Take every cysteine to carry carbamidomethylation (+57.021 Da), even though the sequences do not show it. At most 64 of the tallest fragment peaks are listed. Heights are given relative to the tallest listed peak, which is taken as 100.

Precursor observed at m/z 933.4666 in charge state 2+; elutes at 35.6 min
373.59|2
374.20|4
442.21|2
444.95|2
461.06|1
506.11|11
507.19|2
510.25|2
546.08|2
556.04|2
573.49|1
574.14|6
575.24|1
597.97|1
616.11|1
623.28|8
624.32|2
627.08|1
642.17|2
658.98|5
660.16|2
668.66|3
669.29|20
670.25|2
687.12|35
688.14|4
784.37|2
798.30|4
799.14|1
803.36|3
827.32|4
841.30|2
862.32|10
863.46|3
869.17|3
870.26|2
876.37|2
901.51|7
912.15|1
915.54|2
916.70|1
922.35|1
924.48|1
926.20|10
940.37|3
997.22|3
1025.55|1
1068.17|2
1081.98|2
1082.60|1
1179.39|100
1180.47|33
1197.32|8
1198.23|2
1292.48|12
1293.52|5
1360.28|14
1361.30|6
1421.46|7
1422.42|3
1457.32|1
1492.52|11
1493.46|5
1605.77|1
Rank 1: M(+15.99)LIAELPGVGAEYPM(+15.99)SR
Confidence in the match: almost certain
Also possible: none
Mods: oxidation on M1 and oxidation on M15 | Elemental formula: C81H132N20O26S2 | Calculated monoisotopic mass: 1864.9063 Da | Bond coverage: 12 of 16 | Protein match: Aldehyde-alcohol dehydrogenase (C8U37_1337, A0A2T5I843) | Measured neutral mass: 1864.919 Da
Peak labels: 506.11 (y4) | 798.30 (y6) | 869.17 (y7) | 926.20 (y8) | 1179.39 (y11) | 1292.48 (y12) | 1421.46 (y13) | 1492.52 (y14) | 803.36 (y15²⁺) | 374.20 (b3) | 574.14 (b5) | 687.12 (b6) | 784.37 (b7) | 841.30 (b8) | 940.37 (b9) | 997.22 (b10) | 1197.32 (b12) | 1360.28 (b13) | 556.04 (b5-H2O) | 669.29 (y5 or b6-H2O) | 507.19 (y4 M+1) | 575.24 (b5 M+1) | 688.14 (b6 M+1) | 799.14 (y6 M+1) | 870.26 (y7 M+1) | 1180.47 (y11 M+1) | 1198.23 (b12 M+1) | 1293.52 (y12 M+1) | 1361.30 (b13 M+1) | 1422.42 (y13 M+1) | 1493.46 (y14 M+1)

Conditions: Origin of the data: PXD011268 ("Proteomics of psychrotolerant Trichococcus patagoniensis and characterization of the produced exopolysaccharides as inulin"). This one is from Trichococcus patagoniensis. Sample details: strain: DSM 18806T; material: cells; treatment: growth at 0 °C; extract: French press lysate, in-gel tryptic digest; fraction: gel slice b. enzyme=trypsin. These are CID spectra acquired on LTQ Orbitrap. The fragment scans are low resolution (about ±0.5 m/z).